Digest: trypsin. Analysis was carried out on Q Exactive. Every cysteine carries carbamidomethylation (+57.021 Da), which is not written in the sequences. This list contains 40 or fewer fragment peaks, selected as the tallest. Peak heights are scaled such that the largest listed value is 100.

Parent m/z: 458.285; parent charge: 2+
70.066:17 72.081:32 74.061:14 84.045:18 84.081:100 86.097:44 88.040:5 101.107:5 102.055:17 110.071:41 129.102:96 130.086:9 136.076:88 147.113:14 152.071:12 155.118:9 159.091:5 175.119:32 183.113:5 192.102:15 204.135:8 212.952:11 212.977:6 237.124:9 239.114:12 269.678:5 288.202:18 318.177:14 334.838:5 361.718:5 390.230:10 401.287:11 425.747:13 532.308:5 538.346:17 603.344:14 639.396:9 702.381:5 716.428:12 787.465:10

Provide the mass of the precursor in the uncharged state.
914.555 Da. Working: subtract the proton mass 1.00728 from the m/z, then multiply by 2.

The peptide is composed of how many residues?
9 residues in total.

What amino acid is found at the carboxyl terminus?
Lysine, symbol K.

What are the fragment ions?
* 84.081 = immonium K-NH3
* 129.102 = y1-H2O+
* 86.097 = immonium L/I
* 147.113 = y1+
* 74.061 = immonium T
* 603.344 = y6+
* 318.177 = y3+
* 716.428 = y7+
* 787.465 = y8+
* 130.086 = y1-NH3+
* 204.135 = y2+
* 101.107 = a1+
* 183.113 = b2-NH3+
* 532.308 = y5+

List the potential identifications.
KAIATLNGK, probability 99%

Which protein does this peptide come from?
RRM domain-containing protein (DPMN_169641, A0A9D4DV07), residues 76 to 84; number of other genes with the same peptide: 1.

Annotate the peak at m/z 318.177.
The m/z 318.177 peak is y3+, meaning the last 3 residues (NGK), charge 1+.

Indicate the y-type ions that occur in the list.
y1, y2, y3, y5, y6, y7 and y8.

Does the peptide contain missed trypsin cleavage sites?
The sequence shows 1: after K1.